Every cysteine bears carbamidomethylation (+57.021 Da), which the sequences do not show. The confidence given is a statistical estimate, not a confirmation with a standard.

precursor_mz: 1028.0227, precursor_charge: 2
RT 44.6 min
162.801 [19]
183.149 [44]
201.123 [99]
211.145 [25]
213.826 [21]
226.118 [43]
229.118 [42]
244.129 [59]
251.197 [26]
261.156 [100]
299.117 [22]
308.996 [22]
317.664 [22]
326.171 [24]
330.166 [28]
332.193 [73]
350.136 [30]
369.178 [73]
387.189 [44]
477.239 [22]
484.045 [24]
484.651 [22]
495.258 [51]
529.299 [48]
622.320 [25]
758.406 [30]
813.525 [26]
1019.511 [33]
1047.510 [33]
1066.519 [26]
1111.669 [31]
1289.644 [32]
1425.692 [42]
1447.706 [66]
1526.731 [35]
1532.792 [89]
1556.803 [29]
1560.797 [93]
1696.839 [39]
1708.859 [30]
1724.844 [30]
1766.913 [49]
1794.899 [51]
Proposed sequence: DLTGIEDFRELTGLYANK
Confidence in the match: 0.99
Modifications: none | Cleavages seen: 9 of 17 | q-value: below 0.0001 | Protein match: Secretion system C-terminal sorting domain-containing protein (Fjoh_1188, A5FKP5) | Protein positions: 799-816
Ion assignments: 261.156 y2; 201.123 a2; 1560.797 b14; 1532.792 a14; 332.193 y3; 369.178 b4-H2O; 1447.706 b13; 244.129 y2-NH3; 1794.899 b16; 495.258 y4; 387.189 b4; 229.118 b2; 1019.511 p-NH3²⁺; 1047.510 b9; 1289.644 b11; 1708.859 y15-NH3; 330.166 b3

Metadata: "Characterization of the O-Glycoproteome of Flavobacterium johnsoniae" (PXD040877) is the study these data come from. Sample source (organism): Flavobacterium johnsoniae UW101. Sample details: strain: UW101; extract: SDS-PAGE gel bands, trypsin digest. Cleaved with trypsin. The instrument was Orbitrap Fusion Lumos.